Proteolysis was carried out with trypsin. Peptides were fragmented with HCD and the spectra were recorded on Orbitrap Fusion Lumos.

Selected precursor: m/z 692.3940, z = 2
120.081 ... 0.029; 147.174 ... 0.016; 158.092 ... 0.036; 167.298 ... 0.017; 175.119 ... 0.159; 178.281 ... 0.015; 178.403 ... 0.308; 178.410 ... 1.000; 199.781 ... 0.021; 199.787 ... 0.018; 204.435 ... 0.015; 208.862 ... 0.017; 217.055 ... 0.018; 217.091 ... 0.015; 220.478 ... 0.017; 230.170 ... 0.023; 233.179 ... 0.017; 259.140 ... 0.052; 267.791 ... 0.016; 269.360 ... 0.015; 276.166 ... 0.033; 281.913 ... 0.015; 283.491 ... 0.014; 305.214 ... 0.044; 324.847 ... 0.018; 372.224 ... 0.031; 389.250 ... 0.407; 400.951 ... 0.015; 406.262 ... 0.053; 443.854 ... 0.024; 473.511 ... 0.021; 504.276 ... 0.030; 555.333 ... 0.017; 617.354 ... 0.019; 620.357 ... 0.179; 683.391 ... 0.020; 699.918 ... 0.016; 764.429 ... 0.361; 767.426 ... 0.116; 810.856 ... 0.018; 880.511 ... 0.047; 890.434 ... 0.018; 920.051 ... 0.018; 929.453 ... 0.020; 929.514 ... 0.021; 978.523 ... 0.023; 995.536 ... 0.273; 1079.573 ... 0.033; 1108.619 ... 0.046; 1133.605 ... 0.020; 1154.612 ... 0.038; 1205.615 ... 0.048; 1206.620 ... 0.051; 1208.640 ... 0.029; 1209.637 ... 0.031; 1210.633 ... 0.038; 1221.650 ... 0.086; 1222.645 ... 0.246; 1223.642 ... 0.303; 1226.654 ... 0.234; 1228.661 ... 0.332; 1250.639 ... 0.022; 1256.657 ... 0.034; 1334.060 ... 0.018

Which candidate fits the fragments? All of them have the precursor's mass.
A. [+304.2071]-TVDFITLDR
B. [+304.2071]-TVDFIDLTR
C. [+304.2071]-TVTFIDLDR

B

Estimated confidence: 99%
Interpreted peaks:
mz,ion
120.081,F immonium
158.092,y1-NH3
175.119,y1
259.140,y2-NH3
276.166,y2
305.214,whole tag
372.224,y3-NH3
389.250,y3
406.262,b1
504.276,y4
620.357,b3
683.391,p-H2O^2+
764.429,y6
767.426,b4
880.511,b5
978.523,y8
995.536,b6
1108.619,b7